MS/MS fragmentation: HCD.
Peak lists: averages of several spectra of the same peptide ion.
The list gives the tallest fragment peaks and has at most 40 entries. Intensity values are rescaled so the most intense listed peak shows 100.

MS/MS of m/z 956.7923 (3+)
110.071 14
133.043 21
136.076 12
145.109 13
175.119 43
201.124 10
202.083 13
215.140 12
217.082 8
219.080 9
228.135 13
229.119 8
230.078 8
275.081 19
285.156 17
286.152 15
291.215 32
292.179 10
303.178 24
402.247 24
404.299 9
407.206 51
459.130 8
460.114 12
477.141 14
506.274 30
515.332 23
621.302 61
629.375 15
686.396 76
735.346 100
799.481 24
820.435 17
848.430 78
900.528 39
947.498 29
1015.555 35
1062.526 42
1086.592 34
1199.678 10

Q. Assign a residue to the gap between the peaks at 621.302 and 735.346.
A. The step is 114.044; asparagine (N) has residue mass 114.043 and matches it.

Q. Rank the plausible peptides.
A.
1. (+144.10)-FDVDNLVDMC(+57.02)NSDLADTIGNLVQR [99%]

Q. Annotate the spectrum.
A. 735.35: b5+; 848.43: b6+; 686.40: y6+; 621.30: b4+; 407.21: b2+; 175.12: y1+; 1062.53: b8+; 900.53: y8+; 1015.56: y9+; 1086.59: y10+; 506.27: b3+; 947.50: b7+; 799.48: y7+; 303.18: y2+; 402.25: y3+; 515.33: y4+; 133.04: C(cam) immonium; 275.08: internal C(+57.02)N; 285.16: internal IGN; 820.44: a6+; 286.15: y2-NH3+; 629.38: y5+; 477.14: internal C(+57.02)NSD; 202.08: internal NS; 145.11: whole tag; 228.14: internal NL; 215.14: internal TI; 201.12: internal DL-CO; 1199.68: y11+; 292.18: b1+; 217.08: internal DT; 230.08: internal DN; 229.12: internal DL

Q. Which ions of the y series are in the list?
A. y1, y2, y3, y4, y5, y6, y7, y8, y9, y10 and y11.

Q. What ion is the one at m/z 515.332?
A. m/z 515.332 is identified as y4+, representing the last 4 residues (LVQR), charge 1+.

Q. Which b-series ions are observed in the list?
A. b1, b2, b3, b4, b5, b6, b7 and b8.